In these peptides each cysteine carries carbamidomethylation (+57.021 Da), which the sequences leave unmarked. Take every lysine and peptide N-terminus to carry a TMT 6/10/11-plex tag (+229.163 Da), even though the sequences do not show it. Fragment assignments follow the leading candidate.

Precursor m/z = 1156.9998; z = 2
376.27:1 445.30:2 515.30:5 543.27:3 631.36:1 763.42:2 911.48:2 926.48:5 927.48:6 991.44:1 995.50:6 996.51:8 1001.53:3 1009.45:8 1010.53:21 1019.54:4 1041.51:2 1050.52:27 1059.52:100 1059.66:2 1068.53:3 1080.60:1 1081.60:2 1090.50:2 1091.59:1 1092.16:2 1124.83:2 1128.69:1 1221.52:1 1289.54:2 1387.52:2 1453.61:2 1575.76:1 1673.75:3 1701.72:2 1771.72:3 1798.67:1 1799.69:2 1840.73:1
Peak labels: 376.27 y1, 445.30 y2-H3PO4, 515.30 b3, 543.27 y2, 631.36 y4-H3PO4, 763.42 b5, 926.48 b6, 995.50 b7-H3PO4, 1009.45 y7-H3PO4, 1289.54 y9-H3PO4, 1387.52 y9
Likeliest peptide: GLDTFYS[Phospho]LPNS[Phospho]ADS[Phospho]K [98%]
Modifications: phosphorylation on S7, phosphorylation on S11 and phosphorylation on S14; Elemental formula: C87[13C]8H150N19[15N]2O39P3; Theoretical neutral mass: 2311.9822 Da; Backbone bonds with an ion: 5 of 14; Source protein: Uncharacterized protein (PF3D7_1239800, Q8I525); Position in protein: 1044-1058; Neutral mass: 2311.985 Da; Order not fixed by the main ion series: G1-D3, T4-F5, S7-D13

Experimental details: The sample was obtained from Plasmodium falciparum 3D7. Recorded for this sample: strain: 3D7 DiCre PP7-HA:loxP; material: schizonts (saponin-lysed parasite pellet); medium: RPMI 1640 with Albumax II in human erythrocytes; extract: SMOAC phosphopeptide enrichment, basic reversed-phase fractionation; tmt channels: vehicle (DMSO) vs rapamycin-induced PP7 disruption, 5 each; fraction: fraction 4. Enzymatic digestion was performed using trypsin. MS2 spectra: CID, acquired on Orbitrap Eclipse.